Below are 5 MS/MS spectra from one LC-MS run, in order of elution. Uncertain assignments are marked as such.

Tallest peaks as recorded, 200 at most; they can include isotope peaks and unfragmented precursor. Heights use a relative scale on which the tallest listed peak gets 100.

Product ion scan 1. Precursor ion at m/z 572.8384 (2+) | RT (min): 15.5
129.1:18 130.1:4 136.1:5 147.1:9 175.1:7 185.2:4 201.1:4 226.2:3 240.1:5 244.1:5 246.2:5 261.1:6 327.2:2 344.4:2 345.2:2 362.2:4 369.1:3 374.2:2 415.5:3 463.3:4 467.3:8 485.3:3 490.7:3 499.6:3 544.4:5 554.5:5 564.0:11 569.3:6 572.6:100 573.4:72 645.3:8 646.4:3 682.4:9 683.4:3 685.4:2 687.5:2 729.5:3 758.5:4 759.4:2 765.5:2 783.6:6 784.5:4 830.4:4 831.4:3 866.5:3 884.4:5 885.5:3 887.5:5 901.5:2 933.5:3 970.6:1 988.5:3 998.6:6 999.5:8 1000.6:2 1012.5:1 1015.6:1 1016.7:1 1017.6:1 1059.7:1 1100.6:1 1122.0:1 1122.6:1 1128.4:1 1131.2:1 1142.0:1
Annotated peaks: a1 = 129.1 | precursor-18(2+) = 564.0 | b6 = 682.4 | y1 = 147.1 | b7 = 783.6 | b9 = 998.6 | y2 = 261.1 | b5 = 569.3 | b8 = 884.4 | y2-17 = 244.1 | y3 = 362.2 | b7+i = 784.5 | y4 = 463.3 | b6+i = 683.4 | b8-18 = 866.5 | b8+i = 885.5 | y9 = 988.5 | b7-18 = 765.5
ID: REIGILTTNK, confident, 98%
Neutral mass: 1143.662 Da | Stretches of unproven order: E2-I5

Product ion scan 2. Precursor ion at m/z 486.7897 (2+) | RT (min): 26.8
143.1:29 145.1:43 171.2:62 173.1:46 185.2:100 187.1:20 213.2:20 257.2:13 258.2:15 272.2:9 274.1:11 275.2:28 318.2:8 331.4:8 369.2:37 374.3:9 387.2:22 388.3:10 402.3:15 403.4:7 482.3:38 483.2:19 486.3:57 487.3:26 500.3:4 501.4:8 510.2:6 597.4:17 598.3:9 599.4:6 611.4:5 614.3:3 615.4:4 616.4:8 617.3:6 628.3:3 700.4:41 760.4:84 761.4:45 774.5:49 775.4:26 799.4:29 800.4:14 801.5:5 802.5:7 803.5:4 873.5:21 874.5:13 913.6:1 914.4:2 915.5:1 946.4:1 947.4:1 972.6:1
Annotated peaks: a2 = 185.2 | y7 = 760.4 | y7+i = 761.4 | y2 = 275.2 | y8 = 873.5 | b2 = 213.2 | y2-17 = 258.2 | y8+i = 874.5 | y2-18 = 257.2 | y3 = 374.3 | y5 = 616.4
ID: VIGSELVQK, probable, 85%
Neutral mass: 971.565 Da | Stretches of unproven order: G3-S4, E5-L6, Q8-K9

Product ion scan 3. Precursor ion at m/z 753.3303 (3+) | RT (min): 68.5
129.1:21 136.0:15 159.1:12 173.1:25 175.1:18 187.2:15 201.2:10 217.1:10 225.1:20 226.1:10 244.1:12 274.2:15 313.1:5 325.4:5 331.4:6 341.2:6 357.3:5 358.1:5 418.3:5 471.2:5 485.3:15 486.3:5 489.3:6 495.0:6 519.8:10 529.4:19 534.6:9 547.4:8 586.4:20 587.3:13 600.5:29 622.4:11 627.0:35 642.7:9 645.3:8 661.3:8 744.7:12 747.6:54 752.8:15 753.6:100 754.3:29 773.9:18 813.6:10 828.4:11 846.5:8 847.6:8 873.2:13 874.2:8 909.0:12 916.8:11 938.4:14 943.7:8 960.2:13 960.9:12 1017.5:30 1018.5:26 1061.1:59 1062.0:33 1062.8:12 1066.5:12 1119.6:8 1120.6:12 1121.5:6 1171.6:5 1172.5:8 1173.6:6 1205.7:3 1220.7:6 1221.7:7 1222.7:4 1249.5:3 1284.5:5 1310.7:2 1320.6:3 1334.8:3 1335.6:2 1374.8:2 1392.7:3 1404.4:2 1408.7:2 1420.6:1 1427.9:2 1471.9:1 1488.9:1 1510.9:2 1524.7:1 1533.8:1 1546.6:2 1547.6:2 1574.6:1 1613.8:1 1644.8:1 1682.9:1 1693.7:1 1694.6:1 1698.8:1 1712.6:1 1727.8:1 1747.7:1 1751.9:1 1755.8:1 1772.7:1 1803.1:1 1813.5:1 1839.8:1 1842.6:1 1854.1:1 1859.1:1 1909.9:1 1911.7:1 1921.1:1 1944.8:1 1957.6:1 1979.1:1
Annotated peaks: -
ID: unidentified
Neutral mass: 2256.969 Da

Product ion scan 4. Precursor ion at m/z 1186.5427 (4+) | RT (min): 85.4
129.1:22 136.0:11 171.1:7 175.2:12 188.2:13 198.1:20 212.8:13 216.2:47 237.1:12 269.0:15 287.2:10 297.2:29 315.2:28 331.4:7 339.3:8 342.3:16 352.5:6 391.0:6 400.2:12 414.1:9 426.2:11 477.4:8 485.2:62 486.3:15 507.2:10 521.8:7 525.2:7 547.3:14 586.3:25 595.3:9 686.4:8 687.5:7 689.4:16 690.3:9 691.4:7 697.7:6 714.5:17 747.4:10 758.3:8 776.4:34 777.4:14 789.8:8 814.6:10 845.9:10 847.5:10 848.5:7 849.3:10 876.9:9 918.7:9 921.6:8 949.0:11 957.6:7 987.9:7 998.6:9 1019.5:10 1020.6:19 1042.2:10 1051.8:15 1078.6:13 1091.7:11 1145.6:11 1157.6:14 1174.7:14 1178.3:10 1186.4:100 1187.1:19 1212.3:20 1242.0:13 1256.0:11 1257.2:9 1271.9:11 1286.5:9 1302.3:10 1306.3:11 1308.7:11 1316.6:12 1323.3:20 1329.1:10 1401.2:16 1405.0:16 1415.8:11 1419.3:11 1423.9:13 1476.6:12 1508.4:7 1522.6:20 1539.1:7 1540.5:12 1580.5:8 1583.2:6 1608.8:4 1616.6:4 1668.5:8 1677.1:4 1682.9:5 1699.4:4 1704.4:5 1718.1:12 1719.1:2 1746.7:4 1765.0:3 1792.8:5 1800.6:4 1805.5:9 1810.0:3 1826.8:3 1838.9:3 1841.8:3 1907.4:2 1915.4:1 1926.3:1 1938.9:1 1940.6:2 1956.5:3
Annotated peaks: -
ID: unidentified
Neutral mass: 4742.142 Da

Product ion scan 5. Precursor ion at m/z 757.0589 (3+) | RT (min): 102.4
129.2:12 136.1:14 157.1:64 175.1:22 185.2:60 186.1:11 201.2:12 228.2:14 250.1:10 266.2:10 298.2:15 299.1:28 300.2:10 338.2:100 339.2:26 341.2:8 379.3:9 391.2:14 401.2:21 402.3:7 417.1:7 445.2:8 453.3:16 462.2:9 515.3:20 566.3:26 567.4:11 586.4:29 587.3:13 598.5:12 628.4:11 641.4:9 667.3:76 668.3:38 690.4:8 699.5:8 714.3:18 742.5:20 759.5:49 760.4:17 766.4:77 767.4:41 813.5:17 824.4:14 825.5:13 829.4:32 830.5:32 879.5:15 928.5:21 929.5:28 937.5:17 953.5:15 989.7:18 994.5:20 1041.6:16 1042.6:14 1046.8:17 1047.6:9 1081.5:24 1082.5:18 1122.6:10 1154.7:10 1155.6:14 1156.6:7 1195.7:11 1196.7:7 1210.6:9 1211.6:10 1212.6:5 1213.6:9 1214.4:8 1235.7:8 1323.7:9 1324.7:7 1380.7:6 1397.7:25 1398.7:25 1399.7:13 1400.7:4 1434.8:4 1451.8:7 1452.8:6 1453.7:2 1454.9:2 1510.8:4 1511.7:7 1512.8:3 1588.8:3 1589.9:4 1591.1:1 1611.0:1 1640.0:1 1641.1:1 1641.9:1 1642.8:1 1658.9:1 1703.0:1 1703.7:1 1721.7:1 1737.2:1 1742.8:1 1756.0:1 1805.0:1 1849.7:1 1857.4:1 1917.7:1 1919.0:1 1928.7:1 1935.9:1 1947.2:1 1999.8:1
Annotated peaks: -
ID: no confident match
Neutral mass: 2268.155 Da

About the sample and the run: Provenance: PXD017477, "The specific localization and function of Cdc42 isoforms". Source organism: Homo sapiens. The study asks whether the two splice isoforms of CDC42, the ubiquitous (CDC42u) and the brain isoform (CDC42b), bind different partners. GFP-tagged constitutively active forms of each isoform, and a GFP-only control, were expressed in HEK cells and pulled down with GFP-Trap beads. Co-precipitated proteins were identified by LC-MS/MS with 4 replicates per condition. Sample conditions: strain: HEK; material: cell lysate; extract: GFP-Trap immunoprecipitation, on-bead trypsin/LysC digest; time: 2 days after transfection. Protein digestion was performed with trypsin. Fragmentation was carried out by HCD, with Orbitrap Fusion as the instrument. MS2 resolution: low (0.5 m/z tolerance).